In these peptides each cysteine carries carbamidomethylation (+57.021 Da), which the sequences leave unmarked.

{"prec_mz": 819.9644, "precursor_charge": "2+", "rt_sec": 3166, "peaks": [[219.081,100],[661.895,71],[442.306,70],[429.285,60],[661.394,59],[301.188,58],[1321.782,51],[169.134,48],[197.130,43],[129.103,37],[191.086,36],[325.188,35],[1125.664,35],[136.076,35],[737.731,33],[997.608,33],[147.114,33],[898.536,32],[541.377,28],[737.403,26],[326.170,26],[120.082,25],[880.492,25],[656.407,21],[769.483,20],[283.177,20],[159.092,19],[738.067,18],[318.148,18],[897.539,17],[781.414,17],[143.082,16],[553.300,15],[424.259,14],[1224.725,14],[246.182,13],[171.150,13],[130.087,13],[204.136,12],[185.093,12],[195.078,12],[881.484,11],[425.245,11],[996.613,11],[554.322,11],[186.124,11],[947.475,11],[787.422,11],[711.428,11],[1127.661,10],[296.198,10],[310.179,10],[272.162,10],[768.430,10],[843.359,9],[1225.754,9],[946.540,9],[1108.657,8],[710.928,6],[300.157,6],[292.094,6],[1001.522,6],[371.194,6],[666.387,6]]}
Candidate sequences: {"SMVPVQVQ(deam)LDVPVVK": "toss-up", "SMVPVQ(deam)VQLDVPVVK": "toss-up"}
These differ only in where the modification sits.
Protein: Regulator of chromosome condensation (RCC1, P18754)
Residues: 162-176
Protein's organism: Homo sapiens
Labelled peaks, taking the likeliest candidate: 219.081 -> b2, 661.895 -> y12^2 13C, 442.306 -> y4, 661.394 -> y12^2, 1321.782 -> y12, 169.134 -> int VP-CO, 197.130 -> int VP, 129.103 -> y1-H2O, 191.086 -> a2, 325.188 -> int PVQ, 1125.664 -> y10, 997.608 -> y9, 147.114 -> y1, 898.536 -> y8, 541.377 -> y5, 656.407 -> y6, 769.483 -> y7, 318.148 -> b3, 553.300 -> int PVQVQ(deam), 424.259 -> int VPVQ, 1224.725 -> y11, 246.182 -> y2, 130.087 -> y1-NH3, 425.245 -> int LDVP, 554.322 -> y10-H2O^2, 296.198 -> int VPV, 710.928 -> y13^2, 666.387 -> int PVQVQ(deam)L

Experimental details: Sample origin: Homo sapiens. Peptides were produced with trypsin as the protease. Method used for fragmentation: HCD.